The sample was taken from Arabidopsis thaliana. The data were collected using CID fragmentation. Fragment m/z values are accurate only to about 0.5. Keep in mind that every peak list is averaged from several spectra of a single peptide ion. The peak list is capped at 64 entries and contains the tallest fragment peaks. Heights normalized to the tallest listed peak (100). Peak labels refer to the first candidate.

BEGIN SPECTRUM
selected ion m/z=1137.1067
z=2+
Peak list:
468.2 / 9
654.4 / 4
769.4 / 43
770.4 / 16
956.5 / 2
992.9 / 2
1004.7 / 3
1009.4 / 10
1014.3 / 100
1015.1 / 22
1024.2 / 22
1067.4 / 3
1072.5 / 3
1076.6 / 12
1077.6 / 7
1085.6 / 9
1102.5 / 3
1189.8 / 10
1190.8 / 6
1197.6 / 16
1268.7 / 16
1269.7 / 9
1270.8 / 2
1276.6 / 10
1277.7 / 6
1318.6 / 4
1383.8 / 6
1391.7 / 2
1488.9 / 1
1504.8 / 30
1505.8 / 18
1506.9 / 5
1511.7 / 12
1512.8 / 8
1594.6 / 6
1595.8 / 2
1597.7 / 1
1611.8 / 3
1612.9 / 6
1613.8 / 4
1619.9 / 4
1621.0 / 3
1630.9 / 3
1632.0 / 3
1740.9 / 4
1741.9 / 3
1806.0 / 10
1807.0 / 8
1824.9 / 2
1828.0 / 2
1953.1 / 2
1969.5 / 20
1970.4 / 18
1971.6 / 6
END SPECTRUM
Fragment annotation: y7+ 1076.6 | y8+ +L 1189.8 | y9+ +E 1318.6 | y10+ +W 1504.8 | y11+ +D 1619.9 | y12+ +W 1806.0 | b1+ +[iTRAQ8plex]-Y 468.2 | b2+ +W 654.4 | b3+ +D 769.4 | b6+ +WEL 1197.6 | b7+ +A 1268.7 | b9+ +NE 1511.7 | b10+ +T 1612.9 | b10-H2O+ 1594.6 | b11-H2O++ 1014.3 | b3+ isotope 770.4 | y7+ isotope 1077.6 | y8+ isotope 1190.8 | b7+ isotope 1269.7 | y10+ isotope 1505.8 | b9+ isotope 1512.8 | b10+ isotope 1613.8 | y11+ isotope 1621.0 | y12+ isotope 1807.0
Rank 1: [iTRAQ8plex]-YWDWELANETK[iTRAQ8plex]PL [0.99]
Formula: C93[13C]14H157N23[15N]2O29; Calculated monoisotopic mass: 2272.1989 Da; Backbone bonds with an ion: 9 of 12; Source protein: Heat shock protein 90-5, chloroplastic (HSP90-5, Q9SIF2); Protein positions: 323-335; Taxon: Arabidopsis thaliana